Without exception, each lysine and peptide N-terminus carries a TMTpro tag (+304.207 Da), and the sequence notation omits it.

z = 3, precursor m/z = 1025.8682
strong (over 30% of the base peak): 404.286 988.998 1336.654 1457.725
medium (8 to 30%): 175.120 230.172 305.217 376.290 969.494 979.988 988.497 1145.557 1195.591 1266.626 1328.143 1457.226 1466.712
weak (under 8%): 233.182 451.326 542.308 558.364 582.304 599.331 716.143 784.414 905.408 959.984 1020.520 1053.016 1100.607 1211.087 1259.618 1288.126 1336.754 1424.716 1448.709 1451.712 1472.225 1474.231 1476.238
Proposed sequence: VPGVENAEGPAQRAEAPEGQGQGPQAAR
Match confidence: confident
Formula: C122[13C]7H208N40[15N]2O45 | Calculated mass: 3074.5454 Da | Error: +12.1 ppm | Matched intensity: 78% | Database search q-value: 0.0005 | Source protein: Protein phosphatase 1, regulatory subunit 12C (Ppp1r12c, F6XWD4) | Location: 518-545
Peak identities: {"175.120": "y1", "542.308": "y5", "599.331": "y6", "784.414": "y8", "969.494": "y10", "1195.591": "y12", "1266.626": "y13", "1466.712": "y15", "959.984": "y19^2+", "988.497": "y20^2+", "1053.016": "y21^2+", "1145.557": "y23^2+", "1259.618": "y25^2+", "1288.126": "y26^2+", "1336.654": "y27^2+", "404.286": "b1", "558.364": "b3", "1100.607": "b8", "582.304": "y6-NH3", "1448.709": "y15-H2O", "979.988": "y20-NH3^2+", "1328.143": "y27-NH3^2+", "376.290": "a1", "305.217": "tag ion", "988.998": "y20^2+ isotope"}

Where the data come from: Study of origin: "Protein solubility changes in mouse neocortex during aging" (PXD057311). The sample is from Mus musculus. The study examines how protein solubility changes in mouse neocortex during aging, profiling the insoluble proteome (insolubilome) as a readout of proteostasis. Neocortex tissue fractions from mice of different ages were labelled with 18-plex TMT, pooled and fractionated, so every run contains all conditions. The protease used was trypsin. Fragmentation was carried out by HCD, with Orbitrap Exploris 480 as the instrument.